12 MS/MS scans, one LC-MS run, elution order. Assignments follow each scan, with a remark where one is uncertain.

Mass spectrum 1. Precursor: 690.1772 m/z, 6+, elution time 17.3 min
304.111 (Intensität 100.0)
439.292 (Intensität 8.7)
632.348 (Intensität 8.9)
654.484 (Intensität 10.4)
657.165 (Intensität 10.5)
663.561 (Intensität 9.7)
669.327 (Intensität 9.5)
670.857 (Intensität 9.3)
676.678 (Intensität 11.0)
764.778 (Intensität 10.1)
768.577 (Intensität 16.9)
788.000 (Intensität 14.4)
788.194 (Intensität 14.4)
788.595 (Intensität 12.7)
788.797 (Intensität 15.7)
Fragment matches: none made
Call: unassigned
Observed mass: 4135.020 Da

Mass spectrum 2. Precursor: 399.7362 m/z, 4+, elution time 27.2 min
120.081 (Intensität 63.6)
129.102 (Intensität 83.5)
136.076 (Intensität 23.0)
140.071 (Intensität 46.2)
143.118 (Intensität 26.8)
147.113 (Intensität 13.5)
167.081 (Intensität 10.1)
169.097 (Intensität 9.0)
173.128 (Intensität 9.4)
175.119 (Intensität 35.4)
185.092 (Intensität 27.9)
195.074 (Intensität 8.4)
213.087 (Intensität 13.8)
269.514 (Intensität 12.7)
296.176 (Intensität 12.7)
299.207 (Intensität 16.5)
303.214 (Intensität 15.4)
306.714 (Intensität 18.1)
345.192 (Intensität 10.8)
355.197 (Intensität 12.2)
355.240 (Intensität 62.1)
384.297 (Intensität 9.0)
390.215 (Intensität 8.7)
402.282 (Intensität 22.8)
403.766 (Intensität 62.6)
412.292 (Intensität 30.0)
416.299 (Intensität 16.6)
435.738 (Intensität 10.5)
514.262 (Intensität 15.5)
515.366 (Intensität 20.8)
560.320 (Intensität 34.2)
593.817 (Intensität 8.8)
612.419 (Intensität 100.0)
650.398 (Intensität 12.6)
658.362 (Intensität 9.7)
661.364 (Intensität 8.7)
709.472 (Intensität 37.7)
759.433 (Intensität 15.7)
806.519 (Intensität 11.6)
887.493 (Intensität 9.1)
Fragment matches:
m/z 612.419: y5
m/z 355.240: y6²⁺
m/z 709.472: y6
m/z 175.119: y1
m/z 515.366: y4
m/z 306.714: y5²⁺
m/z 416.299: y3
m/z 303.214: y2
Call: VDDLKVESPPVLKR as its M+1 isotope [high]
Backbone bonds with an ion: 6 of 13 | Observed mass: 1594.916 Da (M+1 peak) | Residues the ladder does not order: V1-S8

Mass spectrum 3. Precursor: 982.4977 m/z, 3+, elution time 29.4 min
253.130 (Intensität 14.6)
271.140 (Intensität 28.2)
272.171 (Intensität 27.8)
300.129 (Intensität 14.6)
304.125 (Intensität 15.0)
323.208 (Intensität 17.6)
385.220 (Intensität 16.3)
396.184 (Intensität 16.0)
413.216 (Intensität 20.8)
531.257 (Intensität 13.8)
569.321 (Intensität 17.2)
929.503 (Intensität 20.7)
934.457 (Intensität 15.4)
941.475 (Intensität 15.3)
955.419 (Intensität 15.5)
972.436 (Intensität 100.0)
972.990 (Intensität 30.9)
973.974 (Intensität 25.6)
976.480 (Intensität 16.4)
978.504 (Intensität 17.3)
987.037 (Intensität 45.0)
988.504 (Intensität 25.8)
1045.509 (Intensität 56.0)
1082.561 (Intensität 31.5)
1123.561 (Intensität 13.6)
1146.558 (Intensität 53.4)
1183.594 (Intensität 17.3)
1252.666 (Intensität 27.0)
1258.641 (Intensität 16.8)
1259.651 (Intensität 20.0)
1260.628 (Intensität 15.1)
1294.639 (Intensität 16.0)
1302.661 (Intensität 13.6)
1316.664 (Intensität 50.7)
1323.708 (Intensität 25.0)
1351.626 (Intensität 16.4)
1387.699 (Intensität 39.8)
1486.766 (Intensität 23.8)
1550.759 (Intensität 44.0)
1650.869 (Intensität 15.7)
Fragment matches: none made
Call: unidentified
Observed mass: 2944.471 Da

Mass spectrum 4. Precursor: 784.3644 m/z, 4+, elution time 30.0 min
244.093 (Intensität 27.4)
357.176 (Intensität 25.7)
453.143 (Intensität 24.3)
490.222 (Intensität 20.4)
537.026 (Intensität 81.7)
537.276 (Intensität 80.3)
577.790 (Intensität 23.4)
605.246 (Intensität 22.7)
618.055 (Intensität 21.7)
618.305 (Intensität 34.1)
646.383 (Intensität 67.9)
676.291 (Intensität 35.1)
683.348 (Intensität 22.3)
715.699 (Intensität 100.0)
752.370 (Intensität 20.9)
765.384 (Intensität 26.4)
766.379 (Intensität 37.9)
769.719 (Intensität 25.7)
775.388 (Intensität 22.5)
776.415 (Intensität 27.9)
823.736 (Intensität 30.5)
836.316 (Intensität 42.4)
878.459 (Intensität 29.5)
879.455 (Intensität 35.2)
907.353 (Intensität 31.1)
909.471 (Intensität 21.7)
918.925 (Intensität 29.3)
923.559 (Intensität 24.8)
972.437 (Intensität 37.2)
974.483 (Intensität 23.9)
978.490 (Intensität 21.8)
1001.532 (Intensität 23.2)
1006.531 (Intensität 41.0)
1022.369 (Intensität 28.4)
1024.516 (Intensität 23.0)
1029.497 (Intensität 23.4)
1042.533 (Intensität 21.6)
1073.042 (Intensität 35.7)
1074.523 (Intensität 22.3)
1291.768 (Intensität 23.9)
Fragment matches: none made
Call: none found
Observed mass: 3133.428 Da

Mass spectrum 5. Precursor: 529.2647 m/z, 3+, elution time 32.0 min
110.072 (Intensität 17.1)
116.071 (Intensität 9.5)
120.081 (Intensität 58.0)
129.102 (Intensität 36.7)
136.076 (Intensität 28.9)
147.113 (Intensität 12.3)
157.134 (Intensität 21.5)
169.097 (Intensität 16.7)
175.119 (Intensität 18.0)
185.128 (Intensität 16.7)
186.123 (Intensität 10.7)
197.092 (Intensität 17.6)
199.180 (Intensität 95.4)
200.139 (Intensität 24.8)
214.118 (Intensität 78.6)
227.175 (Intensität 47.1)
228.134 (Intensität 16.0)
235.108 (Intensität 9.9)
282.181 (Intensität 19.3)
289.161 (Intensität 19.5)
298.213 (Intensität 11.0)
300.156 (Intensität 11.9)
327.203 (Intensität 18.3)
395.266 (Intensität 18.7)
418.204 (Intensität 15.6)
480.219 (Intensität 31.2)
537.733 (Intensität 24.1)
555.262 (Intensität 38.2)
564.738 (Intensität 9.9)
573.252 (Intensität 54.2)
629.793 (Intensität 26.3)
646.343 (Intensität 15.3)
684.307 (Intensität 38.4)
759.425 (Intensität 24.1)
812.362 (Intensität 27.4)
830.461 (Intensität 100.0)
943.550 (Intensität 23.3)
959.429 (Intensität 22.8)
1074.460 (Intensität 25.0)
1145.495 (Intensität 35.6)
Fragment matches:
m/z 199.180: int. LL-CO
m/z 214.118: b2
m/z 120.081: Imm-F
m/z 573.252: y9²⁺
m/z 227.175: int. LL
m/z 684.307: y5
m/z 555.262: y4
m/z 1145.495: y9
m/z 480.219: y7²⁺
m/z 812.362: y6
m/z 629.793: y10²⁺
m/z 1074.460: y8
m/z 200.139: int. NL-CO
m/z 537.733: y8²⁺
m/z 959.429: y7
m/z 157.134: int. LA-CO
m/z 289.161: y2
m/z 327.203: b3
m/z 175.119: y1
m/z 197.092: b2-NH3
m/z 110.072: Imm-H
m/z 185.128: int. LA
m/z 228.134: int. NL
m/z 418.204: y3
m/z 300.156: int. LAD
m/z 298.213: int. LLA
m/z 186.123: a2
m/z 564.738: y9-NH3²⁺
Call: VNLLADFQEHENR as its M+1 isotope [high]
Backbone bonds with an ion: 11 of 12 | Observed mass: 1584.772 Da (M+1 peak) | Residues the ladder does not order: V1-N2

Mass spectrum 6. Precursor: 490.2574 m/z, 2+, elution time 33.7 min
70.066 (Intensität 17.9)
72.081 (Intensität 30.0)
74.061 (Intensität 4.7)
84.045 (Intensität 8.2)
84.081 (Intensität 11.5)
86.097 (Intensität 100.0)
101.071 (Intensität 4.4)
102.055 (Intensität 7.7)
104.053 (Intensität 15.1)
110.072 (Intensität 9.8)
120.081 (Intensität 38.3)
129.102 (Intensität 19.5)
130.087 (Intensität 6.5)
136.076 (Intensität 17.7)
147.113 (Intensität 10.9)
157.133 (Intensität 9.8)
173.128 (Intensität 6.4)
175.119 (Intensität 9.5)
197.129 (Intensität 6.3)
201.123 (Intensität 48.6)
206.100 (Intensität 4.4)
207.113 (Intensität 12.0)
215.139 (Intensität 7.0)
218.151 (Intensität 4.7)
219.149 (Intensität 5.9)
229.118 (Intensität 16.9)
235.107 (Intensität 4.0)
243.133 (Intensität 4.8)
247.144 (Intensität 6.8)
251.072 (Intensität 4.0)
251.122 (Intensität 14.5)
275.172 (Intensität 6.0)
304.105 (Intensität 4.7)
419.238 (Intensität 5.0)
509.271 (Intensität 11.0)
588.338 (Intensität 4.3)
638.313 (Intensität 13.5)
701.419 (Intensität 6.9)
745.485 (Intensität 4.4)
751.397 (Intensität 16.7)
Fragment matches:
m/z 86.097: Imm-L/I
m/z 201.123: a2
m/z 72.081: Imm-V
m/z 129.102: y1-H2O
m/z 136.076: Imm-Y
m/z 229.118: b2
m/z 751.397: y6
m/z 638.313: y5
m/z 207.113: int. YA-CO
m/z 84.081: Imm-K-NH3
m/z 509.271: y4
m/z 147.113: y1
m/z 84.045: Imm-E-H2O
m/z 102.055: a1
m/z 215.139: int. LE-CO
m/z 130.087: y1-NH3
m/z 243.133: int. LE
m/z 218.151: y2
m/z 101.071: Imm-Q
m/z 235.107: int. YA
Call: EVLEQYAK [high]
Backbone bonds with an ion: 5 of 7 | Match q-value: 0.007 | Observed mass: 978.500 Da | Residues the ladder does not order: E1-V2, Q5-Y6

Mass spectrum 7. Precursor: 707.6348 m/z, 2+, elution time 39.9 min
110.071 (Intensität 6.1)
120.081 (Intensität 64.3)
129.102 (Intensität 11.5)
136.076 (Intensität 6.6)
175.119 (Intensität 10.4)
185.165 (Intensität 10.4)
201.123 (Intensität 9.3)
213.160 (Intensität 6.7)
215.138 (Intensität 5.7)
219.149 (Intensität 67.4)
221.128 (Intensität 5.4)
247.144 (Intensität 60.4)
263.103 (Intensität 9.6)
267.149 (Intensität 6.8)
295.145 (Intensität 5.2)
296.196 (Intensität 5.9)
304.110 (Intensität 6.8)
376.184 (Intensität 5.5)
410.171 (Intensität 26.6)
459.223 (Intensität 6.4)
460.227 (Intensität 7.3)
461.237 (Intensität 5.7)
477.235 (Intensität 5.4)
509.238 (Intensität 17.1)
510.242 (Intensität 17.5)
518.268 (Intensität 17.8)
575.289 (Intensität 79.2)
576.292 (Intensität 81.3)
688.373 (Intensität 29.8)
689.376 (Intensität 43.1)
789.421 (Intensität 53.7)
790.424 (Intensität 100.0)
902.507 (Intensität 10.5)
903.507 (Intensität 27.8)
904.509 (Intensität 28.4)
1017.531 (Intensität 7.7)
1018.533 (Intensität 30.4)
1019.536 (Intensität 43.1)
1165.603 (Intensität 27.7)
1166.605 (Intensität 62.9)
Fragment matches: none made
Call: unknown
Observed mass: 1413.255 Da

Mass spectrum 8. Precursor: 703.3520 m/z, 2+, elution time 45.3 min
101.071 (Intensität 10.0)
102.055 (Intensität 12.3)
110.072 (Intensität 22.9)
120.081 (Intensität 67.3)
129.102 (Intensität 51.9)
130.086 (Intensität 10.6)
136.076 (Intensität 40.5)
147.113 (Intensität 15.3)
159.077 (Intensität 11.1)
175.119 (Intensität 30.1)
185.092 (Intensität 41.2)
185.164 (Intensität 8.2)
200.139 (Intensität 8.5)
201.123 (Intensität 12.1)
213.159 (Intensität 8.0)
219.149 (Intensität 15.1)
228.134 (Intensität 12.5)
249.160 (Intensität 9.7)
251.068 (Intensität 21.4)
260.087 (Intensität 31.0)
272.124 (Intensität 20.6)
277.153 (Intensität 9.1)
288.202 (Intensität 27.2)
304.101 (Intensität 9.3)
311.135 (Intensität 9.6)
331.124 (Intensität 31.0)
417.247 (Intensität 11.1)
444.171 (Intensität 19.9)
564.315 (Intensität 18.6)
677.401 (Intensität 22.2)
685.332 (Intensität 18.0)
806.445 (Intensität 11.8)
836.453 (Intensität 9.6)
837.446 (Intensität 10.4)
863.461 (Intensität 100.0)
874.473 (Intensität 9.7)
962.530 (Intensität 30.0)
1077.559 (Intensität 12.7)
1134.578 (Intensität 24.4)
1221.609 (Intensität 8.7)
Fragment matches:
m/z 863.461: y8
m/z 185.092: b2
m/z 175.119: y1
m/z 1134.578: y11
m/z 272.124: b3
m/z 102.055: Imm-E
m/z 1221.609: y12
Call: SPSSPSLSSSKGER [low]
Observed mass: 1404.689 Da

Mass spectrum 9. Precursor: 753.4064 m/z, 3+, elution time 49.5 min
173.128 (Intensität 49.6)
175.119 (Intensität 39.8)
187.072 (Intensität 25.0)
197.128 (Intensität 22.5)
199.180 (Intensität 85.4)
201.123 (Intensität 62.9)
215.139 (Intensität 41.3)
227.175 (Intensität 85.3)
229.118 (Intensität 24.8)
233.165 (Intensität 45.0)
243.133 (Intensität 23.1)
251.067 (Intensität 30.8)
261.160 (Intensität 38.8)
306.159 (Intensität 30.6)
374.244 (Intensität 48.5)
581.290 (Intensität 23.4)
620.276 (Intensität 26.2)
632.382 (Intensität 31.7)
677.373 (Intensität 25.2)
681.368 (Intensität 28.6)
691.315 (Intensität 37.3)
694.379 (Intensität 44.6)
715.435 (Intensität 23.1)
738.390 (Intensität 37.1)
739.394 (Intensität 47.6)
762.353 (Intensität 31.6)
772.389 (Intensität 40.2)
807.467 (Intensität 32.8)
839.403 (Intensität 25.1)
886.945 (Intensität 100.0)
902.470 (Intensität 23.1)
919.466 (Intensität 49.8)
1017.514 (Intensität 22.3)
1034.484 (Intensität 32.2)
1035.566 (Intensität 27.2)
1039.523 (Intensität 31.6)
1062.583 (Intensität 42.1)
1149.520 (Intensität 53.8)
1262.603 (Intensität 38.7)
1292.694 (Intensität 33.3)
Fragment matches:
m/z 201.123: b2
m/z 173.128: a2
m/z 694.379: y6
m/z 807.467: y7
m/z 1039.523: b9
m/z 1035.566: y9
m/z 581.290: y5
Call: SLLVQHM[+15.9949]VDLADILLDGYVK [high]
Backbone bonds with an ion: 6 of 19 | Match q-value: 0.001 | Observed mass: 2257.197 Da | Residues the ladder does not order: S1-L2, L3-D9, L10-A11, D12-I13, D16-K20
Probable second peptide in the scan: IIFLPSVNLLDDFPEKENR/3 at m/z 753.74, with y1 175.119, b2 227.175, b3 374.244, y6 772.389, y7 919.466, y8 1034.484, y9 1149.520, y10 1262.603

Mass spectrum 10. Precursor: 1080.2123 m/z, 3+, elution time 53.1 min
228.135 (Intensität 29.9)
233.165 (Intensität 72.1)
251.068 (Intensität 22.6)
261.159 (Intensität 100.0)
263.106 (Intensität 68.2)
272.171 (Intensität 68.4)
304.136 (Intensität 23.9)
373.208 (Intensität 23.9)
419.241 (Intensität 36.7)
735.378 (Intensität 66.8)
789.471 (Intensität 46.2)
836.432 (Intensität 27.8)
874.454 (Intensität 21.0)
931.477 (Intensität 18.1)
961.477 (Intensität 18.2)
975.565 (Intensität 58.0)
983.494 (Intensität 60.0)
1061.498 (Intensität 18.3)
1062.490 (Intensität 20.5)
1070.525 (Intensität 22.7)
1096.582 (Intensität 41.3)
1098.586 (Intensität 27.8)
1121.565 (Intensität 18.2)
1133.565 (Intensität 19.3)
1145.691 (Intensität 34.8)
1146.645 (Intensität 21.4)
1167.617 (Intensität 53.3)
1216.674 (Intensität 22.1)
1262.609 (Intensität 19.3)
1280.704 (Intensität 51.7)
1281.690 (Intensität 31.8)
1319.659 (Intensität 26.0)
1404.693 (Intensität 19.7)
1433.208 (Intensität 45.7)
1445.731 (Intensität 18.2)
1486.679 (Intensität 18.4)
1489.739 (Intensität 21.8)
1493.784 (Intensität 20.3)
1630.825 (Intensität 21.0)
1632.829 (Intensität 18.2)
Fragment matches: none made
Call: no reliable match
Observed mass: 3237.615 Da

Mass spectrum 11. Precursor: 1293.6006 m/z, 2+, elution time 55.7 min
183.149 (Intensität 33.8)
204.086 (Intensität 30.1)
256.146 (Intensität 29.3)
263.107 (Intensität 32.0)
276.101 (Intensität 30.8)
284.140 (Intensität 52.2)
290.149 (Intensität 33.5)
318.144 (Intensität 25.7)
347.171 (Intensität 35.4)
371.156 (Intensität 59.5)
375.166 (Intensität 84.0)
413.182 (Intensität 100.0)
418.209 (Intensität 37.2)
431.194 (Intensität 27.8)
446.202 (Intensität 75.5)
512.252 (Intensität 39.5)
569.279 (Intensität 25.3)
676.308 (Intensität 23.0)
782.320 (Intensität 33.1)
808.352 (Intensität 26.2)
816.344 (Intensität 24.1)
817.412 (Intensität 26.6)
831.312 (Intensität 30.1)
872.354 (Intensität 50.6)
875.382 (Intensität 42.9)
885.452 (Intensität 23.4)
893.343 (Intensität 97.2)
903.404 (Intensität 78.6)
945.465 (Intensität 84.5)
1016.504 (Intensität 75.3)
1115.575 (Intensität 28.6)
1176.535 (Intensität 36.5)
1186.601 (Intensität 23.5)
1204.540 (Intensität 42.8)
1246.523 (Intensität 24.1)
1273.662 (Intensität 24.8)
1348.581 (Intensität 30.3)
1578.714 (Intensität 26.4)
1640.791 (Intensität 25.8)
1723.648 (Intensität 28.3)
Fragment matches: none made
Call: no peptide assigned
Observed mass: 2585.187 Da

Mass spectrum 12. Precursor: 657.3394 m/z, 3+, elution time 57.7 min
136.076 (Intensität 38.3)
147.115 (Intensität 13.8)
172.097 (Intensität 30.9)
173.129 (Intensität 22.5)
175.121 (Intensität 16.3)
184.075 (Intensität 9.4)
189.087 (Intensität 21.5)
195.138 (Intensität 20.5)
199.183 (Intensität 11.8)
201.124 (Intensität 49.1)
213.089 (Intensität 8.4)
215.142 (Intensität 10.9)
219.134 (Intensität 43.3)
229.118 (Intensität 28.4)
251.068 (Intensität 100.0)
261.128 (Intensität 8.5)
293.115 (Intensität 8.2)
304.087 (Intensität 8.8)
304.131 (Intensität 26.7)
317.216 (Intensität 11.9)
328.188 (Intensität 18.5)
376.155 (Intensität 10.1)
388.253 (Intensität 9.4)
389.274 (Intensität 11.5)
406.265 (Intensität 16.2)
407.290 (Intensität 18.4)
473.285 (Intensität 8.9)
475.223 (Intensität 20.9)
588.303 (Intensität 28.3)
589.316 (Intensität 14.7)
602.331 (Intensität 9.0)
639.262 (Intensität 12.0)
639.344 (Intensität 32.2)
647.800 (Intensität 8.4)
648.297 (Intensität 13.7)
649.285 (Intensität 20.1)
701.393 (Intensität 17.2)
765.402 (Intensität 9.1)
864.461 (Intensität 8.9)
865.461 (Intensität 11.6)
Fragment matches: none made
Call: no peptide assigned
Observed mass: 1968.996 Da

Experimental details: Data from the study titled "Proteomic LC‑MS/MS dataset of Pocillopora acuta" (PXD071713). The sample was taken from Pocillopora acuta. The study asks which coral proteins change at the onset of metamorphosis, from swimming planula to the metamorphosis-committed settler (stage 4). Pools of larvae from distinct brooding Pocillopora acuta parent colonies were sampled at both stages to consider maternal carry-over effects. Sample conditions: material: whole larvae (pool of 10); time: planula larva. Enzyme used for proteolysis: trypsin. Note that the data were acquired on Q Exactive HF with HCD fragmentation.